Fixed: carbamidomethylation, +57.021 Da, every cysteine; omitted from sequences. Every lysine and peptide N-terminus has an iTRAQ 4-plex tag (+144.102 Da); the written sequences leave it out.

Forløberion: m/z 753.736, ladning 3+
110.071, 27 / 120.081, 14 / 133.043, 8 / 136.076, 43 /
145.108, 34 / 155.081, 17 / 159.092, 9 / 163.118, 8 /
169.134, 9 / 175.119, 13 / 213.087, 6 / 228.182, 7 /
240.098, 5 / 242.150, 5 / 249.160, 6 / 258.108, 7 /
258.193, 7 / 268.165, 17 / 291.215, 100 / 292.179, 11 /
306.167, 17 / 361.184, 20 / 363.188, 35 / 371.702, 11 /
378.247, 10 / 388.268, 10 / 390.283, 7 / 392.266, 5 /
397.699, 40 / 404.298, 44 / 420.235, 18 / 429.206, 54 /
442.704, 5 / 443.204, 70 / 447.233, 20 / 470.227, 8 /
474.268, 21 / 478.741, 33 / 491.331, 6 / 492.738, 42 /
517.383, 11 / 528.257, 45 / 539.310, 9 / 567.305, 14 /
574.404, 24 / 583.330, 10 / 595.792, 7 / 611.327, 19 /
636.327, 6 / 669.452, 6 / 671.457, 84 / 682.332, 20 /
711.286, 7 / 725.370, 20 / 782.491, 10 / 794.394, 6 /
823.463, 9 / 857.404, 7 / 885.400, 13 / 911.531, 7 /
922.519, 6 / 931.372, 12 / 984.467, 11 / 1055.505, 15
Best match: TDLHNCVAYIQEPGLLK - very strong
Modified residues: only the fixed ones; Elemental formula: C95[13C]6H163N25[15N]2O29S; Share of listed intensity explained: 65%; Bond coverage: 12 of 16; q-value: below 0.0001; From protein: Cilia- and flagella-associated protein 57 (Cfap57, Q9D180); Position in protein: 1054-1070; Precursor neutral mass: 2258.186 Da
Fragment annotation: 110.071 Imm-H, 133.043 Imm-C(cam), 136.076 Imm-Y, 145.108 whole tag, 155.081 int(PG), 240.098 int(QE-H2O), 242.150 int(IQ), 258.108 int(QE), 268.165 int(PGL), 291.215 y1, 306.167 b4^2, 361.184 b2, 363.188 b5^2, 404.298 y2, 443.204 b6^2, 474.268 b3, 492.738 b7^2, 517.383 y3, 528.257 b8^2, 574.404 y4, 583.330 a4, 611.327 b4, 671.457 y5, 725.370 b5, 782.491 y6-H2O, 857.404 a6, 885.400 b6, 911.531 y7-NH3, 984.467 b7, 1055.505 b8

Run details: Sample: Mus musculus. Enzyme used for proteolysis: trypsin. The peptides were measured on Q Exactive.